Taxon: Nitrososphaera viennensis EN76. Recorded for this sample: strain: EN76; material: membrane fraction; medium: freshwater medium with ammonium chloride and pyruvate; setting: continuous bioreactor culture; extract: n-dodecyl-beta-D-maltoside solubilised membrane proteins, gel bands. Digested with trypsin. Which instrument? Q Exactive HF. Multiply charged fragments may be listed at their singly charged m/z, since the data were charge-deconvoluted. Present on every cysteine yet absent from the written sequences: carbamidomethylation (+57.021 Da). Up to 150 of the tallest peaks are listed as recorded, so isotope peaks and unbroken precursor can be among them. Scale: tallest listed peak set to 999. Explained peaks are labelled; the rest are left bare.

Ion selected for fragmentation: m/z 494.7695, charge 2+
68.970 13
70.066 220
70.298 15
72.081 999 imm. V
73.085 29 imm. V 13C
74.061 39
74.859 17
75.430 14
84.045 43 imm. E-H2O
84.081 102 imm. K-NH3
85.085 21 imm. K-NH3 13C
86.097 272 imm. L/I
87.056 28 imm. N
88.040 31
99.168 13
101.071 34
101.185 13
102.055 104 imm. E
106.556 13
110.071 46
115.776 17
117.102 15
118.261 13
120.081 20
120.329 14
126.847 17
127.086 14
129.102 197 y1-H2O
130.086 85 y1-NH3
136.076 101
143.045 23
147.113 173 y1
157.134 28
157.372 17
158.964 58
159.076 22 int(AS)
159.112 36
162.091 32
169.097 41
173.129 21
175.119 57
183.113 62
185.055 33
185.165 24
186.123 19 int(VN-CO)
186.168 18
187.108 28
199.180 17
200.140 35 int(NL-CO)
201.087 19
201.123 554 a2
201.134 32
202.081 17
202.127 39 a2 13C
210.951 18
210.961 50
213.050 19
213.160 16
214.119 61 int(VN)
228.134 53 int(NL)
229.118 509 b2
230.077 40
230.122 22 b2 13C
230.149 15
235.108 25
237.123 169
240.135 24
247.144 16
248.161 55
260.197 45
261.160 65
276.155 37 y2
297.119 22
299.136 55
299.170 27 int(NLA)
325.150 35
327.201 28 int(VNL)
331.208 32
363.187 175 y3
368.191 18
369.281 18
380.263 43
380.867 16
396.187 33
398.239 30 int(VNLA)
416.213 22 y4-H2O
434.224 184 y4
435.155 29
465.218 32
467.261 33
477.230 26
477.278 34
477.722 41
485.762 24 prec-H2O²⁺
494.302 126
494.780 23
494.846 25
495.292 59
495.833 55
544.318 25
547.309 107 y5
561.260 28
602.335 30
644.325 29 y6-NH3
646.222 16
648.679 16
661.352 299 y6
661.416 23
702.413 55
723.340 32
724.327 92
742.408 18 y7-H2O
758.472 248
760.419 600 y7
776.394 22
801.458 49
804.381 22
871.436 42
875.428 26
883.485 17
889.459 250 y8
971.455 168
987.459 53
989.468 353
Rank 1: VEVNLASEK 0.99
Modified residues: none
Theoretical neutral mass: 987.5237 Da
Share of listed intensity explained: 57%
Cleavages seen: 8 of 8
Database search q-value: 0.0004
Observed mass: 987.524 Da